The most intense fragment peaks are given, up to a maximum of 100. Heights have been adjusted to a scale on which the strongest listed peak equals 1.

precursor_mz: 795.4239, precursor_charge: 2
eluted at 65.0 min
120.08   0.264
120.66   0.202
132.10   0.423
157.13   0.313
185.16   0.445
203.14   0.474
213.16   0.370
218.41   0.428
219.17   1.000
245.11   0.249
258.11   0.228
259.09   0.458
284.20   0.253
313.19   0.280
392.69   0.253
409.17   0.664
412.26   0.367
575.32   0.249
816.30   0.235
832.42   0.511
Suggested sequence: VLAQYQEIEEALAL - 99%
Chemical formula: C72H116N16O24
Calculated monoisotopic mass: 1588.8348 Da
Precursor mass error: -1.0 ppm
Residues whose order the peaks leave open: V1-L2, Q6-E7, I8-L12
Peak annotations: 132.10 [y(1)] | 203.14 [y(2)] | 213.16 [b(2)] | 284.20 [b(3)] | 412.26 [b(4)] | 575.32 [b(5)] | 832.42 [b(7)] | 185.16 [a(2)] | 258.11 [internal QE] | 259.09 [internal EE] | 313.19 [internal LAQ]

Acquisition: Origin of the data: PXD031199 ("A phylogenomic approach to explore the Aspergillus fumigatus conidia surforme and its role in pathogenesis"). Conditions of this sample: material: conidial surface peptides (trypsin shaving); medium: potato dextrose agar. Proteins were proteolysed with trypsin. The instrument used was Q Exactive HF.